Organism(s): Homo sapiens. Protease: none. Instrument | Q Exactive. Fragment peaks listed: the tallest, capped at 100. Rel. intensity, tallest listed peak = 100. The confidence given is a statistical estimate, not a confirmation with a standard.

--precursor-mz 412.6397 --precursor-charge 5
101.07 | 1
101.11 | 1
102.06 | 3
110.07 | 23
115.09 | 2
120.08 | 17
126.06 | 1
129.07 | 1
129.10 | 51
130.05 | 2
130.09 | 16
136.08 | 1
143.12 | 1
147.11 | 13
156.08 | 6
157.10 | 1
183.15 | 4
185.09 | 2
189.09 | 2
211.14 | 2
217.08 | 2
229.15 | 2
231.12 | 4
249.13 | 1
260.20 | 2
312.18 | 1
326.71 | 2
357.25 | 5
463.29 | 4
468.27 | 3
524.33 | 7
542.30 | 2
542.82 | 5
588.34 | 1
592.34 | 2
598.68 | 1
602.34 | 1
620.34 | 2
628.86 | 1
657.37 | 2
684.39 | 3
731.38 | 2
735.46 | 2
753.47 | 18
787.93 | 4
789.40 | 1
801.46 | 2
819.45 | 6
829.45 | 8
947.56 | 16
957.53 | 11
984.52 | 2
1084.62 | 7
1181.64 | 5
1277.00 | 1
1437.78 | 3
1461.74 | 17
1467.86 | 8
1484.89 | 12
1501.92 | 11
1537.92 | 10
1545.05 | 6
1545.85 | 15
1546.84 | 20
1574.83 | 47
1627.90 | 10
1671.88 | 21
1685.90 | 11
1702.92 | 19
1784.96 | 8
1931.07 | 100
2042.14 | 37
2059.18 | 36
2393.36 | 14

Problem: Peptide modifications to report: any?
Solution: No reportable modification.

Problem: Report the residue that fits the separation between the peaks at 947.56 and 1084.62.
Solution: They sit 137.06 apart, and that matches histidine (H) (residue mass 137.06).

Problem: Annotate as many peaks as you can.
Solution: 101.11 a1, 110.07 H immonium, 120.08 F immonium, 129.10 y1-H2O, 130.09 y1-NH3, 147.11 y1, 249.13 b2-NH3, 260.20 y2, 357.25 y3, 542.82 y9++, 598.68 y17+++, 620.34 y11-NH3++, 628.86 y11++, 657.37 y12++, 947.56 y8, 957.53 b10-H2O, 1084.62 y9, 1685.90 b16-NH3, 1702.92 b16, 1931.07 y18

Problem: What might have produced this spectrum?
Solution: KHGRPGIGATHSSRFIPLK
Certainty: confident
Runners-up: n/a